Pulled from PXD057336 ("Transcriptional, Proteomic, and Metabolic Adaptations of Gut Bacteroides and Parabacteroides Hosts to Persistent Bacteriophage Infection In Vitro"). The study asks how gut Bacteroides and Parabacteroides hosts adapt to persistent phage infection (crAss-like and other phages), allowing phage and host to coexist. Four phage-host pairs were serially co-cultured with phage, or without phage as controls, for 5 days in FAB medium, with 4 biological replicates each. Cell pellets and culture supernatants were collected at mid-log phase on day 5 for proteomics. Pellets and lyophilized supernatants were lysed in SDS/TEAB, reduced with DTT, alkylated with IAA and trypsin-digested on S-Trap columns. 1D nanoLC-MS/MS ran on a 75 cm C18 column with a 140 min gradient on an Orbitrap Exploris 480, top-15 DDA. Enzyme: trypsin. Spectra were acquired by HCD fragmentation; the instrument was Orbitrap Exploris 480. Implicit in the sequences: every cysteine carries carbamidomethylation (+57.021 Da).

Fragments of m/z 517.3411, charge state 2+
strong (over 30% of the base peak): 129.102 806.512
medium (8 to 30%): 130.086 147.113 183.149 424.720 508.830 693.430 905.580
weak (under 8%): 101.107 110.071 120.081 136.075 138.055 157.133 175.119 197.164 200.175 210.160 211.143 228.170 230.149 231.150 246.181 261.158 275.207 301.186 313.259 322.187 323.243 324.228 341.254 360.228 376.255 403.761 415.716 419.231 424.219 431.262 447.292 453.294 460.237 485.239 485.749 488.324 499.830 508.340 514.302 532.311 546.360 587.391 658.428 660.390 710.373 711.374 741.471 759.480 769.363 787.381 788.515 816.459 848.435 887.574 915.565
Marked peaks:
* 101.107 = a1
* 120.081 = imm F
* 129.102 = y1-H2O
* 130.086 = y1-NH3
* 147.113 = y1
* 200.175 = a2
* 210.160 = b2-H2O
* 211.143 = b2-NH3
* 228.170 = b2
* 230.149 = int(TK)
* 261.158 = int(LF)
* 275.207 = y2
* 301.186 = int(ATK)
* 313.259 = a3
* 323.243 = b3-H2O
* 324.228 = b3-NH3
* 341.254 = b3
* 360.228 = int(VLF)
* 376.255 = y3
* 403.761 = y7 2+
* 419.231 = int(FVAT)
* 431.262 = int(LFVA)
* 447.292 = y4
* 453.294 = y8 2+
* 488.324 = b4
* 508.340 = p-H2O 2+
* 508.830 = p-NH3 2+
* 546.360 = y5
* 587.391 = b5
* 658.428 = b6
* 693.430 = y6
* 741.471 = b7-H2O
* 759.480 = b7
* 806.512 = y7
* 887.574 = b8
* 905.580 = y8
Putative peptide: KVLFVATKK (secure)
Modifications: none | Molecular formula: C50H88N12O11 | Monoisotopic mass: 1032.6696 Da | Share of listed intensity explained: 81% | Bond coverage: 8 of 8 | Precursor neutral mass: 1032.668 Da | Residues the ladder does not order: none